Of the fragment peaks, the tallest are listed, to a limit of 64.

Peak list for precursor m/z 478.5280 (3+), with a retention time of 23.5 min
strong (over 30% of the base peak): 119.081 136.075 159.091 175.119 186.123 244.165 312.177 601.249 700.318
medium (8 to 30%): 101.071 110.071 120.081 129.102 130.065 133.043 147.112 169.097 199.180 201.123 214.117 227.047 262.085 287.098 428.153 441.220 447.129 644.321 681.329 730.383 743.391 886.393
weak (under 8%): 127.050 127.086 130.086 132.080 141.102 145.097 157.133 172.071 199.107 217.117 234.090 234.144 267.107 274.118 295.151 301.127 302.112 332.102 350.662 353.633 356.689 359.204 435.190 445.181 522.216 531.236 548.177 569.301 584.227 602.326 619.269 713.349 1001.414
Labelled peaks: {"110.07": "immonium H", "133.04": "immonium C(cam)", "159.09": "immonium W", "172.07": "int GN", "175.12": "y1", "234.09": "a2", "262.09": "b2", "267.11": "int EH", "274.12": "int DW-CO", "287.10": "int GND", "295.15": "y2-NH3", "301.13": "y4 2+", "302.11": "int DW", "312.18": "y2", "332.10": "int C[Carbamidomethyl]GN", "350.66": "y5 2+", "435.19": "y6-NH3 2+", "441.22": "y3", "447.13": "int C[Carbamidomethyl]GND", "548.18": "b5", "584.23": "y4-NH3", "601.25": "y4", "700.32": "y5", "886.39": "y6", "1001.41": "y7"}
Sequence: TC[Carbamidomethyl]GNDWVC[Carbamidomethyl]EHR, probability 99%
Elemental formula: C57H84N20O20S2
Matched intensity: 50%
Bonds covered: 8 of 10
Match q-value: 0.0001
Observed mass: 1432.562 Da
Residues whose order the peaks leave open: T1-C2, G3-N4

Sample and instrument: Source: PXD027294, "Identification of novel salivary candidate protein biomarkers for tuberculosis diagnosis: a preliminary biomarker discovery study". The specimen is from Homo sapiens. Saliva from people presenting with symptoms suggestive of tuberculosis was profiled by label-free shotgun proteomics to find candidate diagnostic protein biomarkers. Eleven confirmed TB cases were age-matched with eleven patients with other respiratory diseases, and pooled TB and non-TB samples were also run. The sample: material: saliva. Proteins were cut into peptides with trypsin. The measurements used Q Exactive as the mass spectrometer and HCD for fragmentation.